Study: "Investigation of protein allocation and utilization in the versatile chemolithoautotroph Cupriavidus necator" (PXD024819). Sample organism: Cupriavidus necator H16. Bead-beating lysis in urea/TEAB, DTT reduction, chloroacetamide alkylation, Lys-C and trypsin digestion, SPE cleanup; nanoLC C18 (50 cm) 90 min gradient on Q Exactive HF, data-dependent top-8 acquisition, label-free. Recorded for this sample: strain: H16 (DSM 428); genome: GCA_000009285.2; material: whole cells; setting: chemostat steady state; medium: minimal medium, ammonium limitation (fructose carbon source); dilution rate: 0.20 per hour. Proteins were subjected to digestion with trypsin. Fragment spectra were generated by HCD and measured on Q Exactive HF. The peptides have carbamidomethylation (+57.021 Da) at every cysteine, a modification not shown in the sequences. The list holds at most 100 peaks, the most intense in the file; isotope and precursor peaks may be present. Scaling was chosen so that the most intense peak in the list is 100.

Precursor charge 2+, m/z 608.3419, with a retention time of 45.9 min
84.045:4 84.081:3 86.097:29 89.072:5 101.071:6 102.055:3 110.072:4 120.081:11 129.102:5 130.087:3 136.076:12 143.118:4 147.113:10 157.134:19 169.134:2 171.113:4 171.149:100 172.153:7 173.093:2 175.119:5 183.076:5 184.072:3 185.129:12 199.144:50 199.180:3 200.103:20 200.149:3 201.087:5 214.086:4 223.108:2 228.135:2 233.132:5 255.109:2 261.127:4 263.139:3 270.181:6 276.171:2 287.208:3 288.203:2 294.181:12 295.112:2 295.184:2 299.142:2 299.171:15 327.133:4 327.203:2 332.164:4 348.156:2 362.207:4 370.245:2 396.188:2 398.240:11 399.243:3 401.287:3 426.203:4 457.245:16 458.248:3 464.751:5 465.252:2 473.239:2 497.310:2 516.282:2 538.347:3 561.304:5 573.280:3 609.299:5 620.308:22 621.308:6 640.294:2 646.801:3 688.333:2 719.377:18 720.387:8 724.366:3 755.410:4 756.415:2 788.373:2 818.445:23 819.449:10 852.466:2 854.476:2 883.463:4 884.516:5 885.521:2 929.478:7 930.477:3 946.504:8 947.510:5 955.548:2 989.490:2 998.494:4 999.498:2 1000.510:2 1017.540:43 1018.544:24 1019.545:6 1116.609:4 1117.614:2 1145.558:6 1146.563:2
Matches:
1) VVAQVVYYFK: 99%
Mods: none
Error: -0.6 ppm
Matched intensity: 71%
Organism: Cupriavidus necator
Order not fixed by the main ion series: none
Explained peaks:
mz,ion
84.045,Q-NH3 immonium
84.081,K-NH3 immonium
101.071,Q immonium
120.081,F immonium
129.102,y_1-H2O
130.087,y_1-NH3
136.076,Y immonium
143.118,VA-CO internal
147.113,y_1
171.113,VA internal
171.149,a_2
172.153,a_2 M+1
199.144,b_2
200.103,AQ internal
200.149,b_2 M+1
228.135,QV internal
263.139,VY internal
270.181,b_3
276.171,y_2-H2O
294.181,y_2
295.184,y_2 M+1
299.171,VAQ internal
327.133,YY internal
327.203,QVV internal
362.207,VVY internal
370.245,a_4
398.240,b_4
399.243,b_4 M+1
426.203,VYY internal
457.245,y_3
458.248,y_3 M+1
497.310,b_5
620.308,y_4
621.308,y_4 M+1
719.377,y_5
720.387,y_5 M+1
818.445,y_6
819.449,y_6 M+1
929.478,y_7-NH3
930.477,y_7-NH3 M+1
946.504,y_7
947.510,y_7 M+1
1000.510,y_8-NH3
1017.540,y_8
1018.544,y_8 M+1
1019.545,y_8 M+2
1116.609,y_9
1117.614,y_9 M+1
Another precursor seems to contribute: ALAEFM(ox)FDSEEHLIR [z=3] - y_1 175.119, b_2 185.129, y_2 288.203, y_3 401.287, y_4 538.347, y_7 883.463, y_8 998.494, y_9 1145.558